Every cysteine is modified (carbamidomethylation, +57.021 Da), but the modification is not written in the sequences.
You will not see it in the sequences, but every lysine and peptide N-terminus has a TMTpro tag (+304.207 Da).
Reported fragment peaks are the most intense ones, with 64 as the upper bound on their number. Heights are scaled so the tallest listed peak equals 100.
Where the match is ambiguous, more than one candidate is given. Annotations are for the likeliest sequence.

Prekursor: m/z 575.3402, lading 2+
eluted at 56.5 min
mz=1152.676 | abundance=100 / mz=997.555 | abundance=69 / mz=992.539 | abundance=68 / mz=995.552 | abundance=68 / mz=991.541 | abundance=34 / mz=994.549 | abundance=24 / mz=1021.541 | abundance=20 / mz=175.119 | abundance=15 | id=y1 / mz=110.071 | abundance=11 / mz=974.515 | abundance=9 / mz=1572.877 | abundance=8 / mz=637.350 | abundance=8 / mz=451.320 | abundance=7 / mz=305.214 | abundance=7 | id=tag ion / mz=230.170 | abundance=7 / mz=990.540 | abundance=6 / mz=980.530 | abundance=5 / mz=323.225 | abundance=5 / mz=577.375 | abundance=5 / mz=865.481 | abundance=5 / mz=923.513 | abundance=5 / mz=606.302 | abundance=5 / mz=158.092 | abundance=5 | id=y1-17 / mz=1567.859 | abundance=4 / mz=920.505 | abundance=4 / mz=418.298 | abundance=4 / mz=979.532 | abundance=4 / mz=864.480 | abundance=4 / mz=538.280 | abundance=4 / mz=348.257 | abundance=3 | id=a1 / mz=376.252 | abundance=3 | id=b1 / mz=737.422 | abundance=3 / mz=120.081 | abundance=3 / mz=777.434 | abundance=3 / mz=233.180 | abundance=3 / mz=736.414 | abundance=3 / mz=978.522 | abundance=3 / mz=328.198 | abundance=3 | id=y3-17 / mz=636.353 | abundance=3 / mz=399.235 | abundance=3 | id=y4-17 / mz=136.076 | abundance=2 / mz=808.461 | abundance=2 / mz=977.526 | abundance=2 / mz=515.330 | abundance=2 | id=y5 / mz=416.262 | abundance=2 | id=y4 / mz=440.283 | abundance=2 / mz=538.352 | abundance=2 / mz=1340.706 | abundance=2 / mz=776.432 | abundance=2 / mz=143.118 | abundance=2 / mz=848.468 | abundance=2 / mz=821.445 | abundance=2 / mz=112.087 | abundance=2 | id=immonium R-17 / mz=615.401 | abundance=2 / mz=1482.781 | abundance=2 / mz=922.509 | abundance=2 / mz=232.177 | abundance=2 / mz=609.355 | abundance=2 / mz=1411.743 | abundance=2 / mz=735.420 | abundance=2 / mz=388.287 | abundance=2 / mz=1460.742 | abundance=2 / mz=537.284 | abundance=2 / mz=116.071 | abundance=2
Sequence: ACVVAGLR (prob. 90%)
Molecular formula: C43[13C]7H89N13[15N]2O13S
Calculated mass: 1148.6661 Da
Precursor mass error: -0.2 ppm
Share of listed intensity explained: 8%
Cleavages seen: 4 of 7
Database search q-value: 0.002
Protein match: Prostamide/prostaglandin F synthase (Prxl2b, D3ZVR7)
Location: 33-40
Taxon: Rattus norvegicus
Neutral mass: 1148.666 Da

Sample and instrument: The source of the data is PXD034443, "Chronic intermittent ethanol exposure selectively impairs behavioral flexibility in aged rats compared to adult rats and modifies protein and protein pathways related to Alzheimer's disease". Derived from Rattus norvegicus. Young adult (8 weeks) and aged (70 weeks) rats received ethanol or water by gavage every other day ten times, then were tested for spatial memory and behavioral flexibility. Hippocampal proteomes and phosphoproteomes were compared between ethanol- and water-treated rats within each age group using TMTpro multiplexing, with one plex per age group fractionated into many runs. Sample conditions: material: hippocampus; time: young adult (8 weeks old at start); tmt mix: ethanol gavage and water gavage rats; fraction: 8. Proteolysis was carried out with trypsin. Data were collected on Q Exactive HF.